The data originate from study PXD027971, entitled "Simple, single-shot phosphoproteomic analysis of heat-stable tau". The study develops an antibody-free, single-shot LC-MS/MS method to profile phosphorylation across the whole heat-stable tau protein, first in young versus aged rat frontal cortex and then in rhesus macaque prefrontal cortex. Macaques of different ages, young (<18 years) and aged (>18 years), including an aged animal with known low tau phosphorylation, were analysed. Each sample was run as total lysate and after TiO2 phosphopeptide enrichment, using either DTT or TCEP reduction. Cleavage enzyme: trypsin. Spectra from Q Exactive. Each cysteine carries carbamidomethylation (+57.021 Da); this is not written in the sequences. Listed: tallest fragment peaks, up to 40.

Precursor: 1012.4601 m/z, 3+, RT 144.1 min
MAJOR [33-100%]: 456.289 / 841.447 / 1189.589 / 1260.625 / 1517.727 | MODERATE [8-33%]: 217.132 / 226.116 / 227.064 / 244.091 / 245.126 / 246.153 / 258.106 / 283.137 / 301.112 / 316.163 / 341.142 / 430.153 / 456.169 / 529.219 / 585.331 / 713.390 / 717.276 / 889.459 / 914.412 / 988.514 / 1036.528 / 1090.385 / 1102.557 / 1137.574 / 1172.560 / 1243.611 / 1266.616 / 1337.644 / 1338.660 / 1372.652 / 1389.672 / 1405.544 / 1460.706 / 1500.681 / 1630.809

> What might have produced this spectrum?
DQGEVGMEDEPFALGAEASNFQQEPIAR
Certainty: 0.99
Could also be: -

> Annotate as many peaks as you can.
246.153 is y2; 456.289 is y4; 585.331 is y5; 713.390 is y6; 841.447 is y7; 988.514 is y8; 1102.557 is y9; 1189.589 is y10; 1260.625 is y11; 1389.672 is y12; 1460.706 is y13; 1517.727 is y14; 1630.809 is y15; 244.091 is b2; 301.112 is b3; 430.153 is b4; 529.219 is b5; 717.276 is b7; 1090.385 is b10; 1405.544 is b13; 1172.560 is y10-NH3; 1243.611 is y11-NH3; 1372.652 is y12-NH3; 1500.681 is y14-NH3; 227.064 is b2-NH3; 217.132 is int(PF-CO); 245.126 is int(PF); 258.106 is int(QE); 316.163 is int(PFA)

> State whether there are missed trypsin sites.
There are none.

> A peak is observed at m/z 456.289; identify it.
The peak at m/z 456.289 belongs to y4, i.e. the last 4 residues (PIAR), charge 1+.

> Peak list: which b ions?
b2, b3, b4, b5, b7, b10 and b13.